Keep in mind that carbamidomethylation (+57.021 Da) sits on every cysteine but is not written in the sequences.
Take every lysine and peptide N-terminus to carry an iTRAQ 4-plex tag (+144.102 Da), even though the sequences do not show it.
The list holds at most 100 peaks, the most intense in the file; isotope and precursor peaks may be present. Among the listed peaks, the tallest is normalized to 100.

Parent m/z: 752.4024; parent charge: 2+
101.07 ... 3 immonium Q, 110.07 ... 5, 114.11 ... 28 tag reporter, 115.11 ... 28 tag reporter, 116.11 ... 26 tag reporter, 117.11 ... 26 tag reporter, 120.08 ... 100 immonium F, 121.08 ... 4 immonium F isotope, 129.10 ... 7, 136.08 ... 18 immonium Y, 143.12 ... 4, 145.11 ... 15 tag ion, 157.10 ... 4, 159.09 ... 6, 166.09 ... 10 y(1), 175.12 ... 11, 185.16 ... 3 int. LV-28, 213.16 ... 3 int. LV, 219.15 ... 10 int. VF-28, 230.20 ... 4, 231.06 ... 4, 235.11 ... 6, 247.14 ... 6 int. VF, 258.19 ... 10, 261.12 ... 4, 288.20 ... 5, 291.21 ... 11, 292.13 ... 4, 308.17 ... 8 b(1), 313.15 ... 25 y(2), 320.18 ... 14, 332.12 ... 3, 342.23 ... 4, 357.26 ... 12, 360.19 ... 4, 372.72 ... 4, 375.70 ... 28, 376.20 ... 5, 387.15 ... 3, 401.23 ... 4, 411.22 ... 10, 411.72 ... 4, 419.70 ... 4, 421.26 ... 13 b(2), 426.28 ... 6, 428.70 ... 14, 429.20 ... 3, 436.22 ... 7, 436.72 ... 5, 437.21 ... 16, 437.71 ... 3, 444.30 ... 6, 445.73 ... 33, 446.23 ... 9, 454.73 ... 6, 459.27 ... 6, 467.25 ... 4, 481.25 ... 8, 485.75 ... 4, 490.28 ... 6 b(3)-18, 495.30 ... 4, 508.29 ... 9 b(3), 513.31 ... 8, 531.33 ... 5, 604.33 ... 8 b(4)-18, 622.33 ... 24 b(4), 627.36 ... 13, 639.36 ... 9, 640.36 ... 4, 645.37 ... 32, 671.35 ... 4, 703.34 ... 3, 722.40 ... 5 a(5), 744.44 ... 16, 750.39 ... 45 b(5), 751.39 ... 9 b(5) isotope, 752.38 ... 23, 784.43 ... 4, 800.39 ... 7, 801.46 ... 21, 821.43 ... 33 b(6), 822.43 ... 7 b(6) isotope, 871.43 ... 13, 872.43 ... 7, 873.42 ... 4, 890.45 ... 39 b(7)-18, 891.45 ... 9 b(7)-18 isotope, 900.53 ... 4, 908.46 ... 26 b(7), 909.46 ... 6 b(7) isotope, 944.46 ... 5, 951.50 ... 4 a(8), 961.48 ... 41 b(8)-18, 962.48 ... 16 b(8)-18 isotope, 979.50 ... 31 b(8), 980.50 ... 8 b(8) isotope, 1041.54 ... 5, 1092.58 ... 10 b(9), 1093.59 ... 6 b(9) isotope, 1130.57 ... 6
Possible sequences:
  YLSNQASALVFF [99%]
PTMs: only the fixed ones
Theoretical neutral mass: 1502.7891 Da
Explained intensity: 57%
Source protein: Alpha-N-acetylgalactosaminidase (Naga, Q9QWR8)
Residues: 330-341
Neutral mass: 1502.790 Da
Specificity: one end was not made by the enzyme

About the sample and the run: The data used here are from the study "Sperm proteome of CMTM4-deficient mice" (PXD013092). Material from Mus musculus was analysed. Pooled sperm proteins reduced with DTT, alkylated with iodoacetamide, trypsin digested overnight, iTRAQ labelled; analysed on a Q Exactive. Proteins were cut into peptides with trypsin. Measured on Q Exactive.